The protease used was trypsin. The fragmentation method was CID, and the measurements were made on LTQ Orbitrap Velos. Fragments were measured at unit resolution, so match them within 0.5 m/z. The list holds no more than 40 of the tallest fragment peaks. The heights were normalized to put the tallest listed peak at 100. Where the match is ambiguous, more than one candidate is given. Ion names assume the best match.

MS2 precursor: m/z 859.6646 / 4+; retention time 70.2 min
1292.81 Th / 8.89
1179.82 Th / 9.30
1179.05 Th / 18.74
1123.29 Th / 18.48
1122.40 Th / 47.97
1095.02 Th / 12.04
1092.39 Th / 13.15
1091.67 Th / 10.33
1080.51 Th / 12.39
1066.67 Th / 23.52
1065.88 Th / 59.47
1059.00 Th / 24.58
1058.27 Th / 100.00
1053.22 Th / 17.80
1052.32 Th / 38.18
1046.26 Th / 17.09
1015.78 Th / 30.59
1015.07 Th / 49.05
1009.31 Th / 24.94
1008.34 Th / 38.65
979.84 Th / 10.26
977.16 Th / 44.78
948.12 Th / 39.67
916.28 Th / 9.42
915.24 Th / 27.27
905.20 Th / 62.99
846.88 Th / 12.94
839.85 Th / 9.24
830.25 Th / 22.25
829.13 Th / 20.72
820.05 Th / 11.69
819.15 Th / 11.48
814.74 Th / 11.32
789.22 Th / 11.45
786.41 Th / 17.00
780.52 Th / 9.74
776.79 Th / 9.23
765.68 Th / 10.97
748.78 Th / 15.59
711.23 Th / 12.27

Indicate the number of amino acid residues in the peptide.
Number of residues: 29.

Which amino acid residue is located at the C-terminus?
Arginine, R.

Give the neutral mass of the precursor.
3434.629 Da, the result of (m/z minus 1.00728) times 4.

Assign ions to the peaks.
765.68 = y12^2, 786.41 = y20^3, 905.20 = y23^3, 915.24 = y15^2, 948.12 = y24^3, 977.16 = y25^3, 979.84 = y16^2, 1008.34 = y17^2, 1015.07 = y26^3, 1058.27 = y27^3, 1059.00 = b19-H2O^2, 1065.88 = y18^2, 1080.51 = b9, 1091.67 = y28^3, 1122.40 = y19^2, 1179.05 = y20^2

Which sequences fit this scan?
YTENSELNELLDGEVAEIDEQKREDLIDR
Certainty: 99%

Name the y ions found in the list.
y12, y15, y16, y17, y18, y19, y20, y23, y24, y25, y26, y27 and y28.